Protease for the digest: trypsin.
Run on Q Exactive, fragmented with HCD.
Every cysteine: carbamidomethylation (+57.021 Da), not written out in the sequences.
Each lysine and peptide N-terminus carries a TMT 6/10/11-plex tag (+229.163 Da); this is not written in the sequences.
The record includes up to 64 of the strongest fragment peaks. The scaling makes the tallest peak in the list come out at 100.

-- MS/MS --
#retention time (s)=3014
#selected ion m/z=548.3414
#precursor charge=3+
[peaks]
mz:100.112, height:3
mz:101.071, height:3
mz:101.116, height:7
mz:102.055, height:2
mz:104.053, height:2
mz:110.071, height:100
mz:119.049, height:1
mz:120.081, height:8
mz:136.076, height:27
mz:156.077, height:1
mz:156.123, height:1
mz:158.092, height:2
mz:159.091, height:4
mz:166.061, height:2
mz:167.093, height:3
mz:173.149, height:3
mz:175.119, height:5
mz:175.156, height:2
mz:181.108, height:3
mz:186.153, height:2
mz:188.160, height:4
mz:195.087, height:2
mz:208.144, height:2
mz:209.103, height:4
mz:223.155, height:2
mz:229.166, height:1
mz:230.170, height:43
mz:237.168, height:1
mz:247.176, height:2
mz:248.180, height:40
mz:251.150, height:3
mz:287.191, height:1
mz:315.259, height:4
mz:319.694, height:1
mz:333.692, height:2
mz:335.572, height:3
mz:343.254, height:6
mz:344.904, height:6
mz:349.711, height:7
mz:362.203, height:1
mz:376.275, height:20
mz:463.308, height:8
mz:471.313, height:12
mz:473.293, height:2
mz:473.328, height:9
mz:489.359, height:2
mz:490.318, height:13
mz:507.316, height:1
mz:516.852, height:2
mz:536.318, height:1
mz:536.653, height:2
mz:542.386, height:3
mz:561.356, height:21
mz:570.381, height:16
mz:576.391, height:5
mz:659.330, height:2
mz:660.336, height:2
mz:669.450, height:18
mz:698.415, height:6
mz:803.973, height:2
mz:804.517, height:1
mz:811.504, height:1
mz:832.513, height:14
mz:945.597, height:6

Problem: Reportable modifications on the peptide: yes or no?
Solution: No, none to report.

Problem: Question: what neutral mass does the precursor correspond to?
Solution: Subtract 1.00728 from the m/z and multiply the result by 3: 1642.002 Da.

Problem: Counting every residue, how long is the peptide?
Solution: 10 residues in total.

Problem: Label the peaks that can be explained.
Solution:
- 101.071: Q immonium
- 110.071: H immonium
- 136.076: Y immonium
- 181.108: internal HA-CO
- 209.103: internal HA
- 223.155: internal LH-CO
- 230.170: intact tag
- 251.150: internal LH
- 315.259: a1
- 343.254: b1
- 349.711: y4++
- 376.275: y1
- 471.313: b2
- 473.293: y2-NH3
- 490.318: y2
- 542.386: a3
- 561.356: y3
- 570.381: b3
- 669.450: b4
- 698.415: y4
- 804.517: a5
- 811.504: y5
- 832.513: b5
- 945.597: b6

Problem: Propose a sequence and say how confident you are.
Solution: IQVVYLHANK
Chance of being right: 99%
Could also be: none

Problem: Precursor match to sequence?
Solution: The computed m/z is 548.3397; the error is therefore +3.1 ppm.

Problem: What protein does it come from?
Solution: Decorin (DCN, A0A669E6N4), residues 292 to 301.

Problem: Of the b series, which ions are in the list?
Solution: b1, b2, b3, b4, b5 and b6.